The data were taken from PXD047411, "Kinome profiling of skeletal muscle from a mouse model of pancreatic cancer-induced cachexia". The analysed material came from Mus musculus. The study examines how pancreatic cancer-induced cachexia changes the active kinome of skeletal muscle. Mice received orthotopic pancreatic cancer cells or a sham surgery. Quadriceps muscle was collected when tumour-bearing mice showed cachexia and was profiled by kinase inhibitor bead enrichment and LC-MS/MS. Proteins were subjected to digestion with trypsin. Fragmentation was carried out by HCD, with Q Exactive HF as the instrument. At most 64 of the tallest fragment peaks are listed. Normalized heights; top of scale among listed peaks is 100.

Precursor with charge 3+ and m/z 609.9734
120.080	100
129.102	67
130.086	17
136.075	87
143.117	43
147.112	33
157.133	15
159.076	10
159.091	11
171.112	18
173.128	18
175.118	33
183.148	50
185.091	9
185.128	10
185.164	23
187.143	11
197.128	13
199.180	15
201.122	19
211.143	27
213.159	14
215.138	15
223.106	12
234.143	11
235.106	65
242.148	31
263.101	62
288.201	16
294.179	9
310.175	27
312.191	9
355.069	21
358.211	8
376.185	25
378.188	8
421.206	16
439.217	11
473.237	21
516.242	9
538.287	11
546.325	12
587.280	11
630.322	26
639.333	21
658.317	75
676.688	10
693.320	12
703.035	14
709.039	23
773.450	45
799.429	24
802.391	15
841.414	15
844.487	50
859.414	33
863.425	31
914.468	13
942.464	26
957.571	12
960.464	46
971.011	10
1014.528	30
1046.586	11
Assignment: PLFDGGAPITGYTVEYK - very high, 99%
PTMs: none | Error: -5.8 ppm | Bond coverage: 13 of 16 | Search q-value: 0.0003 | Precursor neutral mass: 1826.898 Da
Annotation: 147.112 y1 | 310.175 y2 | 439.217 y3 | 538.287 y4 | 639.333 y5 | 802.391 y6 | 859.414 y7 | 960.464 y8 | 211.143 b2 | 358.211 b3 | 473.237 b4 | 587.280 b6 | 658.317 b7 | 129.102 y1-H2O | 130.086 y1-NH3 | 421.206 y3-H2O | 841.414 y7-H2O | 183.148 a2 | 630.322 a7 | 159.076 int. TG | 173.128 int. TV-CO | 187.143 int. IT-CO | 197.128 int. IT-H2O | 201.122 int. TV | 215.138 int. IT | 235.106 int. FD-CO | 263.101 int. FD | 294.179 int. PIT-H2O | 312.191 int. PIT | 376.185 int. LFD | 120.080 Imm-F | 136.075 Imm-Y